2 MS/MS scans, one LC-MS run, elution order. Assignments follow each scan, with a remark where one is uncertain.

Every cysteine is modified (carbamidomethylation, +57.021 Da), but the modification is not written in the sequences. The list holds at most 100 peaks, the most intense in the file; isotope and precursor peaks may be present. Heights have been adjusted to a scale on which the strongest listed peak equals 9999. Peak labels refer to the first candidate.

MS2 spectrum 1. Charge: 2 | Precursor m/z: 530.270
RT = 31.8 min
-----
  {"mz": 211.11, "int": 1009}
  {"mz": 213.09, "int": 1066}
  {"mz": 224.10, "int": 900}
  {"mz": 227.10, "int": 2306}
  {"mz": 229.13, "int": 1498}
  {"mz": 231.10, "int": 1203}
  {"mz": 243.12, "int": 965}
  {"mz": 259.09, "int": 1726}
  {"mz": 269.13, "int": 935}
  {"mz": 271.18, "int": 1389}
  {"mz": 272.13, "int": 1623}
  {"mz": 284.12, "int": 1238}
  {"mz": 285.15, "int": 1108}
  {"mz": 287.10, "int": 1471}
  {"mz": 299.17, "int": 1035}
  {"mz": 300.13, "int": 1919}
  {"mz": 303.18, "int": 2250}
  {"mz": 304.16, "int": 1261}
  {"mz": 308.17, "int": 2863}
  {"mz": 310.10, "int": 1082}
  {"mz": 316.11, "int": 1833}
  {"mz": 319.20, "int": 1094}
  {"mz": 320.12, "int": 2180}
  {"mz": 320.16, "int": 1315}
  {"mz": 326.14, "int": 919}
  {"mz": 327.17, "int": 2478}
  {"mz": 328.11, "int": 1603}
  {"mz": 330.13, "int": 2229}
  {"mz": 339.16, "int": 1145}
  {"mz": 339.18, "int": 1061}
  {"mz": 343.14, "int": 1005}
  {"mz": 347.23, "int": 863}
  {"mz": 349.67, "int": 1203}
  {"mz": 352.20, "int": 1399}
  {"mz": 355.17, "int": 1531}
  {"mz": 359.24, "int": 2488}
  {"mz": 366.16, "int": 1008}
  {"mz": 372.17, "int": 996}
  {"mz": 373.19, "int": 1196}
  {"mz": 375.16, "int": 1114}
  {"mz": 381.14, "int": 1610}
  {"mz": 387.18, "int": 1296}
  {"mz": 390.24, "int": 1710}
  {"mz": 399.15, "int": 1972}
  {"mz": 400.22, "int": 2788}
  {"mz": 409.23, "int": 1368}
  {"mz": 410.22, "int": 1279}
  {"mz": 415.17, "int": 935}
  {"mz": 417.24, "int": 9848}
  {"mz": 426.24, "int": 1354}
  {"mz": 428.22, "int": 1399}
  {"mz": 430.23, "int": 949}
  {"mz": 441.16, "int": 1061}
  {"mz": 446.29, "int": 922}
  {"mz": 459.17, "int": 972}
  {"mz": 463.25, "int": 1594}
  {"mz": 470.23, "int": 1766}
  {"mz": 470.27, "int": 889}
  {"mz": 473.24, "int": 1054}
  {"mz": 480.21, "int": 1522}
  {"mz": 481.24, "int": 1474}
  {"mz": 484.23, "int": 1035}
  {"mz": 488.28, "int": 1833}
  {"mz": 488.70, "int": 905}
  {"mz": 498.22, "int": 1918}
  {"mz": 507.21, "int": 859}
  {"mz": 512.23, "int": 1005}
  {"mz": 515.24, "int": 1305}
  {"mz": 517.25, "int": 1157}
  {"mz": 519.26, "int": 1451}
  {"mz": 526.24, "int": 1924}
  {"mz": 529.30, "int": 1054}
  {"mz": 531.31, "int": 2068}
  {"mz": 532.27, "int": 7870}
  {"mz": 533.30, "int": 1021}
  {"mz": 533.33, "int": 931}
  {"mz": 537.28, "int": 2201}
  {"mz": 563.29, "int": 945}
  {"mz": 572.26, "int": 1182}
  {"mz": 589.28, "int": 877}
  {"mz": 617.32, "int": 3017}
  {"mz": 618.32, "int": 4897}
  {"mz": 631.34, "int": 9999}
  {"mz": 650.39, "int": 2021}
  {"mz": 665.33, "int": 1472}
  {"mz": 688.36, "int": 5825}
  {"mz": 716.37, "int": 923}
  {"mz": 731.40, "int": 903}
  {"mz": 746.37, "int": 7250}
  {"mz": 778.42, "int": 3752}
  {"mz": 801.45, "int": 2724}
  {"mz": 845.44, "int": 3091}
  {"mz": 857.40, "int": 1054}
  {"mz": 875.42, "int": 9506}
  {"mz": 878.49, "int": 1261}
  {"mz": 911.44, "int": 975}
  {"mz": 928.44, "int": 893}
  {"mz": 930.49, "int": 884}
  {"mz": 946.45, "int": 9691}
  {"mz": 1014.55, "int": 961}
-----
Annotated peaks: 304.16: y2, 417.24: y3, 532.27: y4, 631.34: y5, 746.37: y6, 875.42: y7, 946.45: y8, 400.22: y3-NH3, 515.24: y4-NH3, 857.40: y7-H2O, 928.44: y8-H2O, 316.11: internal-AED, 330.13: internal-DVD, 459.17: internal-EDVD
Ranking:
  LAEDVDLER | 90%

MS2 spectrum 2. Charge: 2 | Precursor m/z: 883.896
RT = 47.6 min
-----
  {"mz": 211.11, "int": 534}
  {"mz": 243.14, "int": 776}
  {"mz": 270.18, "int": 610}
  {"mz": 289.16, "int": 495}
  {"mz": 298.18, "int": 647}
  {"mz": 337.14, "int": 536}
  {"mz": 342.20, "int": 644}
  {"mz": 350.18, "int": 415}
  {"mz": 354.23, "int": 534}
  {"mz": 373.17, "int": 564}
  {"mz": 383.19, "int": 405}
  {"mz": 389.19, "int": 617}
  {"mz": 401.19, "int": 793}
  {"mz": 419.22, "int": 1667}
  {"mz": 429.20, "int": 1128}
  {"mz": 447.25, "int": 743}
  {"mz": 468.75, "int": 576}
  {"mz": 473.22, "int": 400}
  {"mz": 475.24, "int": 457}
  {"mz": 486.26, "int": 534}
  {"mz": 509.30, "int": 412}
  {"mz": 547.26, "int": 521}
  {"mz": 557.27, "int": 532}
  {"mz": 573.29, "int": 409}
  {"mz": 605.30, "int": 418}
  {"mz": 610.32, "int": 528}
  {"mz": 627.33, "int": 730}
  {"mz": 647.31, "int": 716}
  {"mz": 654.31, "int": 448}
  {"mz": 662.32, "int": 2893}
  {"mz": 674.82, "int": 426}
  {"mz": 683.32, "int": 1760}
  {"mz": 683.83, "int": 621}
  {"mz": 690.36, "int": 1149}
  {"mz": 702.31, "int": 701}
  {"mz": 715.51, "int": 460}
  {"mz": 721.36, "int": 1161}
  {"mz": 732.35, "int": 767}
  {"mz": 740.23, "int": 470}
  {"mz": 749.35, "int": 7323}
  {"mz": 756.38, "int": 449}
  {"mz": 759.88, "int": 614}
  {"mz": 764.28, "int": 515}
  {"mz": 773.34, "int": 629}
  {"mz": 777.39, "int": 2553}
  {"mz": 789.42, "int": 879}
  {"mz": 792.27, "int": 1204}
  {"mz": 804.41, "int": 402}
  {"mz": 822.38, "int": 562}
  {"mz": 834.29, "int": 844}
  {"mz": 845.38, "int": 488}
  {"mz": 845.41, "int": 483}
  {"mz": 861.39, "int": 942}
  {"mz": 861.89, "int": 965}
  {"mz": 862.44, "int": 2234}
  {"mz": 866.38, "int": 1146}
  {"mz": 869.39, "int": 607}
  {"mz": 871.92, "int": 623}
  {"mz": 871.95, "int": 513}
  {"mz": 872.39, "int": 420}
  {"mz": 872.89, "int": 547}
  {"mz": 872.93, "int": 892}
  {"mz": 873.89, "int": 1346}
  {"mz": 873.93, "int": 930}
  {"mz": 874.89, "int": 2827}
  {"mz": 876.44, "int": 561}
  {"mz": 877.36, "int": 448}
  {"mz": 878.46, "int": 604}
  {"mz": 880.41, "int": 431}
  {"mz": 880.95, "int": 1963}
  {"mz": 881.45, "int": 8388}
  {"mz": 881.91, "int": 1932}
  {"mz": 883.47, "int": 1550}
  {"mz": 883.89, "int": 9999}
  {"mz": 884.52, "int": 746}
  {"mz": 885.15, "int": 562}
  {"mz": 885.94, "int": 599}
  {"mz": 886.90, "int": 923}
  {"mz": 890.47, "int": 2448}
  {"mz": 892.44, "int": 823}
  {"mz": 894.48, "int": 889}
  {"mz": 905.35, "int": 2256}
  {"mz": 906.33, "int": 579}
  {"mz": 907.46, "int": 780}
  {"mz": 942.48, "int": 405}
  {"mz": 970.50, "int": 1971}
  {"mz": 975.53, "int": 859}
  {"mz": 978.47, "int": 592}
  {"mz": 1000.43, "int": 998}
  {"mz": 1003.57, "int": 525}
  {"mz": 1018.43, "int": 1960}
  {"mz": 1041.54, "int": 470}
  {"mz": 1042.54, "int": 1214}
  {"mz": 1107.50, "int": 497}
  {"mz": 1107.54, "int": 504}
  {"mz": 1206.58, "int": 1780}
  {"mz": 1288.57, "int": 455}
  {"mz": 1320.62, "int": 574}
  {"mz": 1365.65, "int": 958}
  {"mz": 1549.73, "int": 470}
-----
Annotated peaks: 822.38: y7, 1107.50: y12, 1320.62: y14, 861.39: y8-H2O, 211.11: b2-H2O, 383.19: b4-CH4SO, 978.47: b12-CH4SO, 874.89: prec-H2O^2, 883.89: prec^2
Ranking:
  DIAM[+15.9949]RGGGGGGPGYSQDR | 40%

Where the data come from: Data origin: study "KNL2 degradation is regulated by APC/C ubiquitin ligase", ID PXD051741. Sample: Arabidopsis thaliana. The sample: extract: IgG bead affinity purification, in-gel tryptic digest. The protease used was trypsin. The spectra were recorded on maXis.